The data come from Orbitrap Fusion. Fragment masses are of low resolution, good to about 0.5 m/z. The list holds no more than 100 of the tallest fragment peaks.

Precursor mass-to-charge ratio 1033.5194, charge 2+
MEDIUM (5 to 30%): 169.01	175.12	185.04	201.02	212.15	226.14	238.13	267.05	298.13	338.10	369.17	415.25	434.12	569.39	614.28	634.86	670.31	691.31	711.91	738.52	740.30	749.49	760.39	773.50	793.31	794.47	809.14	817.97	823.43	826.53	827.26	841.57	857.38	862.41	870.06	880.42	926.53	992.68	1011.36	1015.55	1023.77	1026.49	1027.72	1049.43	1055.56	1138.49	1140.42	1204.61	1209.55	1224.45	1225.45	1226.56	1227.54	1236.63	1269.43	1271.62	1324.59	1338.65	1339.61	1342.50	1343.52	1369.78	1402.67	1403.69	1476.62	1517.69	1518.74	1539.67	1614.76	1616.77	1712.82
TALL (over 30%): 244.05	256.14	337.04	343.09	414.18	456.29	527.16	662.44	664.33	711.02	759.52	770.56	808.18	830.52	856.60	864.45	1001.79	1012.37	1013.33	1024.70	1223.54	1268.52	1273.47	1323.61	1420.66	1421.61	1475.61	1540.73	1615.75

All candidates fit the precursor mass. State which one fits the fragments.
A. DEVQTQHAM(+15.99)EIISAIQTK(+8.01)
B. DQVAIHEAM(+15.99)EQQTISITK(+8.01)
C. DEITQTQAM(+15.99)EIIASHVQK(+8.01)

B; DQVAIHEAM(+15.99)EQQTISITK(+8.01).

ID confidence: almost certain
Peaks accounted for: 226.14 b2-H2O; 238.13 y2-H2O; 244.05 b2; 256.14 y2; 343.09 b3; 369.17 y3; 414.18 b4; 415.25 b4 13C; 456.29 y4; 527.16 b5; 569.39 y5; 634.86 b11(2+); 664.33 b6; 670.31 y6; 749.49 b13(2+); 770.56 y13(2+); 793.31 b7; 862.41 y15(2+); 864.45 b8; 926.53 y8; 1011.36 b9; 1024.70 p-H2O(2+); 1055.56 y9; 1140.42 b10; 1268.52 b11; 1269.43 b11 13C; 1273.47 y11; 1402.67 y12; 1403.69 y12 13C; 1539.67 y13